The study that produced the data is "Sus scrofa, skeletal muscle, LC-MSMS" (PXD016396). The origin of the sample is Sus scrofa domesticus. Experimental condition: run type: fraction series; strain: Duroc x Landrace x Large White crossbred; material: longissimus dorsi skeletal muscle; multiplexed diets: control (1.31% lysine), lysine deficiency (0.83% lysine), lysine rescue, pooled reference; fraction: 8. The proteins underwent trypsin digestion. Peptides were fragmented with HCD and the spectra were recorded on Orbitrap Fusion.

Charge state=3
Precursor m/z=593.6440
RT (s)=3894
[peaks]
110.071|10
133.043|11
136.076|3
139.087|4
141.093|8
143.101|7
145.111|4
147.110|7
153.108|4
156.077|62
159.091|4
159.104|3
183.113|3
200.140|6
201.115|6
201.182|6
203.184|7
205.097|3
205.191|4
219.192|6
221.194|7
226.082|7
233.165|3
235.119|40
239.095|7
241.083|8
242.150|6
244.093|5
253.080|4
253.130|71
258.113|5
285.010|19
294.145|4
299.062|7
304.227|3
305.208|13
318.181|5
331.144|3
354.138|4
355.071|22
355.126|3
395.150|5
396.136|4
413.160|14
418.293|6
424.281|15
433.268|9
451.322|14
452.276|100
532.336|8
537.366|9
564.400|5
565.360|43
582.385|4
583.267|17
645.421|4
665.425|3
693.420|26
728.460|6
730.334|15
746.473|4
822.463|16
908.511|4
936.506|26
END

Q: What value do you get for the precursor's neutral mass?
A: 1777.910 Da, from (m/z − 1.00728) × 3.

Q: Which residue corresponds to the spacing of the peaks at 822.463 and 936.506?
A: Difference 114.043, in line with asparagine (N) (residue mass 114.043).

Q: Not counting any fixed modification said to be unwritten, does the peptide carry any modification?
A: Yes, report an iTRAQ 8-plex tag on the N-terminus and carbamidomethylation on C10.

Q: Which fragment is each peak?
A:
452.276: b1
253.130: y2
156.077: y1
565.360: b2
235.119: y2-H2O
936.506: b5
693.420: b3
583.267: y5
822.463: b4
424.281: a1
730.334: y6
413.160: y3
133.043: immonium C(cam)
110.071: immonium H
537.366: a2
226.082: internal EN-H2O
242.150: internal IQ
244.093: internal EN
318.181: internal IFG
395.150: y3-H2O
908.511: a5
205.097: internal FG
331.144: internal GIC(+57.02)
665.425: a3

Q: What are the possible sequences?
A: (+304.21)-FIQENIFGIC(+57.02)PH
Confidence: 99%

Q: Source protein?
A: Protein disulfide-isomerase (A0A4X1VB20), residues 407 to 418 (shared; other genes: 8).

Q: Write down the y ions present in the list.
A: y1, y2, y3, y5 and y6.